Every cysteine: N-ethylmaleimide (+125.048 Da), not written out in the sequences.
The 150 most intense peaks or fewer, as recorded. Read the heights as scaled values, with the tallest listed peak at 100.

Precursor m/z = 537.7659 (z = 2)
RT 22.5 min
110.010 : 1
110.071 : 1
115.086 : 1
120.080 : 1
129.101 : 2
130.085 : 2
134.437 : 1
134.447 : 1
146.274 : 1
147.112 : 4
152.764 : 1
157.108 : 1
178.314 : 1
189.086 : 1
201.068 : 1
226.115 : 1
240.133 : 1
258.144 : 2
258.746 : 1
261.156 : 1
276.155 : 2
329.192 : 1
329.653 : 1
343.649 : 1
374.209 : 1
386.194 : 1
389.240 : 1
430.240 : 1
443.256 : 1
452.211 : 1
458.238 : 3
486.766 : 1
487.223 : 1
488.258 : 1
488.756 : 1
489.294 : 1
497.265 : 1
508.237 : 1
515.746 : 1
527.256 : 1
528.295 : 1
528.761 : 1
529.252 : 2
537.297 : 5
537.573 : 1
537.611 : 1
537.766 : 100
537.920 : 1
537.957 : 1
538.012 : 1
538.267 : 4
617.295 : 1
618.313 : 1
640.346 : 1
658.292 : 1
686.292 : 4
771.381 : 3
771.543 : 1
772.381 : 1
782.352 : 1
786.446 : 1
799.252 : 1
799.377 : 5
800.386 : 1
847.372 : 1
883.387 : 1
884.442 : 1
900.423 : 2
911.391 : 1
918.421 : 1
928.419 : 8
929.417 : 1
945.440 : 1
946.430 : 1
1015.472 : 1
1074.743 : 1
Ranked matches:
1. RATECIEK | 99%
PTMs: only the fixed ones
Mass error: -0.3 ppm
Backbone bonds with an ion: 6 of 7
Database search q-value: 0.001
Order not fixed by the main ion series: A2-T3
Assigned peaks:
129.101: y1-H2O
130.085: y1-NH3
147.112: y1
258.144: y2-H2O
276.155: y2
329.192: b3
343.649: b5++
389.240: y3
430.240: a4
458.238: b4
528.761: precursor-H2O++
529.252: precursor-NH3++
537.766: precursor++
617.295: y4
658.292: a5
686.292: b5
771.381: a6
772.381: a6 M+1
782.352: b6-NH3
799.377: b6
800.386: b6 M+1
900.423: y7-H2O
911.391: b7-NH3
918.421: y7
928.419: b7
929.417: b7 M+1

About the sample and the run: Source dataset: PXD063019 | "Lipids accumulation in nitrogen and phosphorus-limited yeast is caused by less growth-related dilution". Species in the dataset: Yarrowia lipolytica and Rhodotorula toruloides. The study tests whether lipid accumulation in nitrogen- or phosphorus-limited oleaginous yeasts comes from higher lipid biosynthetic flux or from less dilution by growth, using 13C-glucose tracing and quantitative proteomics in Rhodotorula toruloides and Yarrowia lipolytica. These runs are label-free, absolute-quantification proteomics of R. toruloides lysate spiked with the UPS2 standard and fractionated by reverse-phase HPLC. Recorded for this sample: strain: IFO0880; material: cells; method: label-free data-dependent acquisition, Orbitrap Fusion Lumos. Proteolytic enzyme: trypsin. The experiment used HCD for fragmentation.